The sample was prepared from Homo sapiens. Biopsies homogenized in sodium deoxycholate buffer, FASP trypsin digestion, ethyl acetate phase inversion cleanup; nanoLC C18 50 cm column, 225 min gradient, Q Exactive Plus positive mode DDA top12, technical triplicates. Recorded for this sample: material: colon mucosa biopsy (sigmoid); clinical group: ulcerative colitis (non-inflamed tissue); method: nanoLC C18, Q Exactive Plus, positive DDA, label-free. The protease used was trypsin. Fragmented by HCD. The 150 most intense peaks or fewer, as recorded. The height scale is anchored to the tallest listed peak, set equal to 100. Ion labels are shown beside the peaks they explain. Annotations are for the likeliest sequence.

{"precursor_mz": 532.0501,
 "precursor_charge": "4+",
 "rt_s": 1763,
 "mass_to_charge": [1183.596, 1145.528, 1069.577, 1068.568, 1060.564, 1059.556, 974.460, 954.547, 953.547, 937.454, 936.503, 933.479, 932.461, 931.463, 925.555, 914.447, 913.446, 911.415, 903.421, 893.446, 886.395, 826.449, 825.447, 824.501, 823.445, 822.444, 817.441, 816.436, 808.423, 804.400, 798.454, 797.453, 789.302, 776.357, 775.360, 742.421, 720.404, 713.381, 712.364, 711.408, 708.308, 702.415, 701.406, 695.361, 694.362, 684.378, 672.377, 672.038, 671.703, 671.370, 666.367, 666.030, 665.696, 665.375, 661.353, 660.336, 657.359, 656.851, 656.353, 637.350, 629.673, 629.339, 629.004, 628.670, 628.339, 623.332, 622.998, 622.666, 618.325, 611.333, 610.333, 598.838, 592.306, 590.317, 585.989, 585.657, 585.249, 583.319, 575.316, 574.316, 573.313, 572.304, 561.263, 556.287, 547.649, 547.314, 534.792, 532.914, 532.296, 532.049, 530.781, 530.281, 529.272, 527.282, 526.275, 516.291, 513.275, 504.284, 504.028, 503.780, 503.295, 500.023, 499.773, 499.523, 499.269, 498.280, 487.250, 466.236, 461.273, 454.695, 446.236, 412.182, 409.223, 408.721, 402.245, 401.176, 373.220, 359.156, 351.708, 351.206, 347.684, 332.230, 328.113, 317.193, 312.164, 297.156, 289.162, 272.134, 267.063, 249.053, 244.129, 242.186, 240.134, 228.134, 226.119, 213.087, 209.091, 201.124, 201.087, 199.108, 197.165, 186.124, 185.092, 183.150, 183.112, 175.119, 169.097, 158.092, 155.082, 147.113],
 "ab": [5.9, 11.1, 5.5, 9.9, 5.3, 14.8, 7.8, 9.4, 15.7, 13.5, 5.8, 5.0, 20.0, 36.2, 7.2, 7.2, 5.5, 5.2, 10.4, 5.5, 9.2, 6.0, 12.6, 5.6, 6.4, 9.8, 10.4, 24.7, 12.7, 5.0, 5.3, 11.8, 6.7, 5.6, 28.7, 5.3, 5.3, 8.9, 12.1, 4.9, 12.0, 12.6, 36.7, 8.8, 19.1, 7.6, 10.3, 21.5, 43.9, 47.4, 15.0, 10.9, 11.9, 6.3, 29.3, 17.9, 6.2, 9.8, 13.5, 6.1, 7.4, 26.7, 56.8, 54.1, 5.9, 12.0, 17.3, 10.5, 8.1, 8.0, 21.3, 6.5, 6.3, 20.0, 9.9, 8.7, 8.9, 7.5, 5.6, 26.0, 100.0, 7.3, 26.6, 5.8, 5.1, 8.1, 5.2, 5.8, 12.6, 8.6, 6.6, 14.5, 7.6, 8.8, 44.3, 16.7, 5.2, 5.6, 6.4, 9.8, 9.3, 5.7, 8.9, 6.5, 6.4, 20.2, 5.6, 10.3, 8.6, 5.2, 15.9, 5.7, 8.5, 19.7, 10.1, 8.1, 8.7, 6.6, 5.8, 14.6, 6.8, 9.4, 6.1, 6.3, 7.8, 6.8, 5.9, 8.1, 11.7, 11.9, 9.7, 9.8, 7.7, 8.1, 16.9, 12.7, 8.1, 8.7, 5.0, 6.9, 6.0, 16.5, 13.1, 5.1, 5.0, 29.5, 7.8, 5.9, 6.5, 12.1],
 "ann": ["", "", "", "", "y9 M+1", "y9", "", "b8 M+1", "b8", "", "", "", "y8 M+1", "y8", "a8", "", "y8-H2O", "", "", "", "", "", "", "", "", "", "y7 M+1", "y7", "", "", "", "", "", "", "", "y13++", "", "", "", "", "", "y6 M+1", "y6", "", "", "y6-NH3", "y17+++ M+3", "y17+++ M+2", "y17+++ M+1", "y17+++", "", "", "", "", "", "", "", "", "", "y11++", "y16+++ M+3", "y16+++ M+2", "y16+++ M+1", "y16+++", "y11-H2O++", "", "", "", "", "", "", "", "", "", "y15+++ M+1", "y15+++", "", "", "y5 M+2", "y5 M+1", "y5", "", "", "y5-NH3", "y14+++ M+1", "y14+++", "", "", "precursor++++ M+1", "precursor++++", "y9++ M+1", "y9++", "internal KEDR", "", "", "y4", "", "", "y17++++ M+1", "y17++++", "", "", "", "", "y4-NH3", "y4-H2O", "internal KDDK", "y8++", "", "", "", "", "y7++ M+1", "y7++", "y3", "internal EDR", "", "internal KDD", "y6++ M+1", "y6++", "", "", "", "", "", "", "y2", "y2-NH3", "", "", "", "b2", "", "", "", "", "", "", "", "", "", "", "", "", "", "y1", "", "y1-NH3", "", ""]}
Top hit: IKEDRPITIKDDKGNLNR
Estimated confidence: 99%
Competing matches: none close
Modified residues: none
Elemental formula: C90H157N29O30
Theoretical neutral mass: 2124.1651 Da
Error: +2.9 ppm
Matched intensity: 49%
Backbone bonds with an ion: 16 of 17
Source protein: Vacuolar protein sorting-associated protein 28 homolog (VPS28, Q9UK41)
Precursor neutral mass: 2124.171 Da